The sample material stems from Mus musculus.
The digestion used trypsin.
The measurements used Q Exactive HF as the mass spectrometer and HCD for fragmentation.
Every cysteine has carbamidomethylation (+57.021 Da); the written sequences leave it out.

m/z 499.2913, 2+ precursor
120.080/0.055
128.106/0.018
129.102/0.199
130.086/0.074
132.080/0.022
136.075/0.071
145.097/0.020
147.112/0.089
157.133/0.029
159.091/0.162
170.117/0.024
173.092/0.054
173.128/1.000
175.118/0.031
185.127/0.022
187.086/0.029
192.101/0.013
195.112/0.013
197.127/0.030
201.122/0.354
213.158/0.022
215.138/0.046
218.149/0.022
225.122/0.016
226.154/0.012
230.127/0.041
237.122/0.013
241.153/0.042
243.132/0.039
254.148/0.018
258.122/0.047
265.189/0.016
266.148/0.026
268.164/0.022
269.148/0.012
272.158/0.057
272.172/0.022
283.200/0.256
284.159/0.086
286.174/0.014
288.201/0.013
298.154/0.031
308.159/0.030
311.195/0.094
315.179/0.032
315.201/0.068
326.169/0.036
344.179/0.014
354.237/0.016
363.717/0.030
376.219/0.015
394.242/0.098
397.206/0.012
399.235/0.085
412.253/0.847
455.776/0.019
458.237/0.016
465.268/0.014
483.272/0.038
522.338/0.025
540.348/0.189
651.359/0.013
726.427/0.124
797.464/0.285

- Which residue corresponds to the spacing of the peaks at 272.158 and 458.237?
  Delta = 186.079; match: tryptophan (W) (residue mass 186.079).

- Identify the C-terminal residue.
  That is lysine (K).

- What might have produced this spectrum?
  1. SLAWKPPAK (0.99)

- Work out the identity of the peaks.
  y1-H2O (129.10) | y1-NH3 (130.09) | y1 (147.11) | int(LA-CO) (157.13) | immonium W (159.09) | a2 (173.13) | int(LA) (185.13) | int(PP) (195.11) | b2 (201.12) | y2 (218.15) | int(KP) (226.15) | int(AW-CO) (230.13) | b3-H2O (254.15) | int(AW) (258.12) | int(PPA) (266.15) | b3 (272.16) | int(WK) (315.18) | y3 (315.20) | y6^2 (363.72) | y4-H2O (394.24) | y7^2 (399.24) | y4 (412.25) | y8^2 (455.78) | b4 (458.24) | int(AWKP) (483.27) | y5 (540.35) | y6 (726.43) | y7 (797.46)

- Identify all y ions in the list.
  y1, y2, y3, y4, y5, y6, y7 and y8.

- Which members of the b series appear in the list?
  b2, b3 and b4.

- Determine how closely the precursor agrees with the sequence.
  Error -7.6 ppm vs. calculated m/z 499.2951.

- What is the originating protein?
  Titin (Ttn, A2ASS6), residues 17511 to 17519.